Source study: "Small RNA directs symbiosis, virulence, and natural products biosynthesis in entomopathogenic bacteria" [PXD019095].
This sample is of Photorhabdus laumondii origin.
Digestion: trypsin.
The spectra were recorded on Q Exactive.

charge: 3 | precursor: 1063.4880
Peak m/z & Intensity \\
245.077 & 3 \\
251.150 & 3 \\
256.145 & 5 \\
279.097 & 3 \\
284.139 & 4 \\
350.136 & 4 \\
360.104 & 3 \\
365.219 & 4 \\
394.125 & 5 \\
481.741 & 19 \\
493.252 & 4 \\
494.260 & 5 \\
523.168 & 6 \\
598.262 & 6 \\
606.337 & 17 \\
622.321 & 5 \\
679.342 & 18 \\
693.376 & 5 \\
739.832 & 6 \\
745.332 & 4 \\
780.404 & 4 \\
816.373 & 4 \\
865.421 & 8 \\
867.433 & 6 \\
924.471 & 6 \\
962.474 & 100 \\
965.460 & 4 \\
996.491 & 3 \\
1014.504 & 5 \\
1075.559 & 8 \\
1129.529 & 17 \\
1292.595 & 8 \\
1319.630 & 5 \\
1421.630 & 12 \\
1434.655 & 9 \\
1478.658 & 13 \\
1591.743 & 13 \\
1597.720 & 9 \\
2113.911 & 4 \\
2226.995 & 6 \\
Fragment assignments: 365.219 [y3 +FAK]; 494.260 [y4 +E]; 622.321 [y6 +GA]; 679.342 [y7 +G]; 865.421 [y8 +W]; 962.474 [y9 +P]; 481.741 [y9²⁺]; 1075.559 [y10 +I]; 1319.630 [y12 +DE]; 1434.655 [y13 +D]; 1597.720 [y14 +Y]; 251.150 [b2 +HL]; 493.252 [b4 +QN]; 606.337 [b5 +I]; 693.376 [b6 +S]; 780.404 [b7 +S]; 867.433 [b8 +S]; 1014.504 [b9 +F]; 1129.529 [b10 +D]; 1292.595 [b11 +Y]; 1421.630 [b12 +E]; 1478.658 [b13 +G]; 739.832 [b13²⁺]; 1591.743 [b14 +L]; 2113.911 [b18]; 2226.995 [b19 +I]; 996.491 [b9-H2O]; 245.077 [int(DE)]; 256.145 [int(PW-CO)]; 279.097 [int(DY)]; 284.139 [int(PW)]; 350.136 [int(SFD)]; 360.104 [int(DDE)]; 394.125 [int(YDD)]; 523.168 [int(YDDE)]; 598.262 [int(PWGGAE)]
Candidate: HLQNISSSFDYEGLYDDEIPWGGAEFAK (very strong)
Modified residues: none; Elemental formula: C145H202N34O48; Protein: PAS domain-containing protein (GPY51_04720, A0A6L9JJB8); Location: 40-67; Precursor neutral mass: 3187.442 Da